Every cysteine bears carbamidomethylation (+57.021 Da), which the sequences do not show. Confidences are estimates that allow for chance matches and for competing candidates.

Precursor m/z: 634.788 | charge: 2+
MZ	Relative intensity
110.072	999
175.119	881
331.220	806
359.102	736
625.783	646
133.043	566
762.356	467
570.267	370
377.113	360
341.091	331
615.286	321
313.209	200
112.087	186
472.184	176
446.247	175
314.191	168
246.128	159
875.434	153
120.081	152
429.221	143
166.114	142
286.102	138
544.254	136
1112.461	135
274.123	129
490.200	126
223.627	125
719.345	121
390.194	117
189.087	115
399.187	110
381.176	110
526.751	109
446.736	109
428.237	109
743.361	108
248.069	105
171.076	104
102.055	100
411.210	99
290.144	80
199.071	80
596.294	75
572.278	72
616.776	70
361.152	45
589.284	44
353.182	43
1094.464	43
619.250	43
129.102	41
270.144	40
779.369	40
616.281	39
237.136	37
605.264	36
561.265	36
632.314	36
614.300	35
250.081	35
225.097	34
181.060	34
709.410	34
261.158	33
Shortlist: {"ESCLFADDRR": "99%"}
Mods: only the fixed ones
Chemical formula: C51H81N17O19S
Explained intensity: 70%
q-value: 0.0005
Measured neutral mass: 1267.561 Da
Ions assigned: 175.119: y1, 331.220: y2, 446.247: y3, 632.314: y5, 390.194: y6++, 446.736: y7++, 526.751: y8++, 570.267: y9++, 377.113: b3, 490.200: b4, 1094.464: b9, 313.209: y2-H2O, 314.191: y2-NH3, 428.237: y3-H2O, 429.221: y3-NH3, 614.300: y5-H2O, 615.286: y5-NH3, 762.356: y6-NH3, 875.434: y7-NH3, 199.071: b2-H2O, 359.102: b3-H2O, 472.184: b4-H2O, 619.250: b5-H2O, 102.055: a1, 189.087: a2, 625.783: parent-H2O++, 246.128: internal-CL-CO, 248.069: internal-SC, 261.158: internal-LF, 274.123: internal-CL, 361.152: internal-SCL, 112.087: immonium R-NH3, 120.081: immonium F, 133.043: immonium C(cam)

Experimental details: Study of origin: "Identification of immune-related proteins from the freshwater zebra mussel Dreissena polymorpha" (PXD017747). The sample derives from Dreissena polymorpha. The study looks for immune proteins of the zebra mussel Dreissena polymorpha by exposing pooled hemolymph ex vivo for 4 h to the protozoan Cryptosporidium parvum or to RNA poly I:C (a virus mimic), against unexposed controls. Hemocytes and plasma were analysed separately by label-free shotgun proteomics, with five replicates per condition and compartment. Protease for the digest: trypsin. Tandem mass spectra were obtained on Q Exactive HF.